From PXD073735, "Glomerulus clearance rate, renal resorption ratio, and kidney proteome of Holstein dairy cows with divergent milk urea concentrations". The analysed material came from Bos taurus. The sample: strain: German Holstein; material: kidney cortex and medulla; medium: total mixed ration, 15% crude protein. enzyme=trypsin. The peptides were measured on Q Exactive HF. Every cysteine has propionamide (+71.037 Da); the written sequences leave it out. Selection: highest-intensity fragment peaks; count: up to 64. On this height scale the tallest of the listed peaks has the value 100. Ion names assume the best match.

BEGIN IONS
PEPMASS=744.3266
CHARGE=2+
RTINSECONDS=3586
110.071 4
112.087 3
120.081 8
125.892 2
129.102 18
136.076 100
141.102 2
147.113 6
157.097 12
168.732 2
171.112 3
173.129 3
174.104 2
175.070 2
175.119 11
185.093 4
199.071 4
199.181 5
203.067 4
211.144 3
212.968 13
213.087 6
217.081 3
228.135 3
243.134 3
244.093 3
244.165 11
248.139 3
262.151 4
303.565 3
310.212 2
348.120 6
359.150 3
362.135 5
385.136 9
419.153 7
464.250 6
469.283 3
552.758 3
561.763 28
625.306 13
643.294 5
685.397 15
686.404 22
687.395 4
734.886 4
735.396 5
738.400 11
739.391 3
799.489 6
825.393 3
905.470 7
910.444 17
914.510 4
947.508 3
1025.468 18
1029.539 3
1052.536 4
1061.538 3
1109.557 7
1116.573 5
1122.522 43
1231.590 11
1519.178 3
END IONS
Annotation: {"175.12": "y1", "625.31": "y4", "738.40": "y5", "910.44": "y7", "1025.47": "y8", "1122.52": "y9", "561.76": "y9^2", "643.29": "y10^2", "203.07": "b2", "552.76": "y9-H2O^2", "348.12": "b3-H2O", "175.07": "a2", "185.09": "PD-CO internal", "213.09": "PD internal", "385.14": "PDGN[Deamidated] internal", "112.09": "imm(R-NH3)", "136.08": "imm(Y)"}
Sequence: DSYPDGN[Deamidated]ITWYR (firm, 98%)
Mods: deamidation on N7; Precursor error: +1.5 ppm; Intensity explained: 53%; Backbone bonds with an ion: 7 of 11; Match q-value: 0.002; Protein's organism: Bos taurus; Observed mass: 1486.639 Da; Order taken from the database: D1-S2, G6-N7, T9-Y11